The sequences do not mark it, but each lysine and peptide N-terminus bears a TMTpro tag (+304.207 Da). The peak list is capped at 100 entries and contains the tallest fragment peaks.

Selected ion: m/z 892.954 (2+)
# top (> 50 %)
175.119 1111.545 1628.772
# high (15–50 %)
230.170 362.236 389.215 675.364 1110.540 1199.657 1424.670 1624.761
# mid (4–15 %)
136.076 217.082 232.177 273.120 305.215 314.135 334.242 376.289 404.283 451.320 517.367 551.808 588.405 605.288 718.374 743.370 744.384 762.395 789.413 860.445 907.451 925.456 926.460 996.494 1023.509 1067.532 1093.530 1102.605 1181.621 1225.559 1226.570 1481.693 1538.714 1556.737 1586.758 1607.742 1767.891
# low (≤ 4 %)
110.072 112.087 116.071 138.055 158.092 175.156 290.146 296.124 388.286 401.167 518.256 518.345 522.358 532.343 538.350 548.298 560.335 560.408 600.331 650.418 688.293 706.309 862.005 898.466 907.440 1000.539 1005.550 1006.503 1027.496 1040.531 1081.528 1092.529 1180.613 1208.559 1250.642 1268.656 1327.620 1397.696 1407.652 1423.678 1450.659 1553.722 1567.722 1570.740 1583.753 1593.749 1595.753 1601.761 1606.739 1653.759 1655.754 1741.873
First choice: GPTDSYAAISEVDR
Confidence: firm
Formula: C70[13C]7H122N18[15N]2O28; Share of listed intensity explained: 42%; Backbone bonds with an ion: 12 of 13; From protein: Clathrin light chain A (Clta, O08585); Peptide ends: one end was not made by the enzyme; Residues whose order the peaks leave open: P2-T3
Fragment ions: imm. R-17 (112.09), imm. Y (136.08), y1-17 (158.09), y1 (175.12), y2-17 (273.12), y2 (290.15), int PTD-18 (296.12), intact tag (305.22), int PTD (314.14), a1 (334.24), b1 (362.24), y3 (389.22), int PTDS (401.17), y4 (518.26), a3 (532.34), b3 (560.34), y5 (605.29), b4 (675.36), y6 (718.37), b5-18 (744.38), b5 (762.40), y7 (789.41), y8 (860.45), b6-18 (907.45), b6 (925.46), b6 13C (926.46), b7 (996.49), y9 (1023.51), b8 (1067.53), y10-18 (1092.53), y10 (1110.54), b9 (1180.61), y11 (1225.56), y13 (1423.68)

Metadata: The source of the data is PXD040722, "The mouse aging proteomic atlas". The sample derives from Mus musculus. The sample: strain: C57BL/6J; genotype: wild type; mixed in run: ages 6, 15, 24 and 30 months. Digestion enzyme: trypsin. Instrument = Orbitrap Fusion Lumos.